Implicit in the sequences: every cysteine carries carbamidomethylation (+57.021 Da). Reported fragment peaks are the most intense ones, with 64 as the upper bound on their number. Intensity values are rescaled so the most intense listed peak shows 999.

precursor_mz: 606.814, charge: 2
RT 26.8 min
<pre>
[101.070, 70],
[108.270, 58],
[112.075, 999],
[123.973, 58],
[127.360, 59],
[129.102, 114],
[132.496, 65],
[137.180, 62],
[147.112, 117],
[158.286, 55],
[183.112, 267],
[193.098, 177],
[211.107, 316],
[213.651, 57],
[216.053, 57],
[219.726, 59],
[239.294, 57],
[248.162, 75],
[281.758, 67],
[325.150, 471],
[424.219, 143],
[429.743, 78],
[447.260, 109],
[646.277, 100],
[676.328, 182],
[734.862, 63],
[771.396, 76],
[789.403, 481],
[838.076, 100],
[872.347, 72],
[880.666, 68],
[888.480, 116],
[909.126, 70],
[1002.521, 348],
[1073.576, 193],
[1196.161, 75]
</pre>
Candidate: [+42.0106]-PANVLNDAQTK [99%]
Modifications: acetylation on the N-terminus
Chemical formula: C51H85N15O19
Calculated mass: 1211.6146 Da
Intensity explained: 77%
Protein's organism: Homo sapiens
Precursor neutral mass: 1211.613 Da
Peak labels:
ion	m/z
a1	112.08
y7	789.40
b3	325.15
y9	1002.52
b2	211.11
a2	183.11
y10	1073.58
y6	676.33
b2-H2O	193.10
b4	424.22
y1	147.11
y8	888.48
y1-H2O	129.10
y4	447.26
y7-H2O	771.40
y2	248.16
immonium Q	101.07

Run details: The specimen is from Homo sapiens. The protease here was trypsin. Spectra were acquired by HCD fragmentation.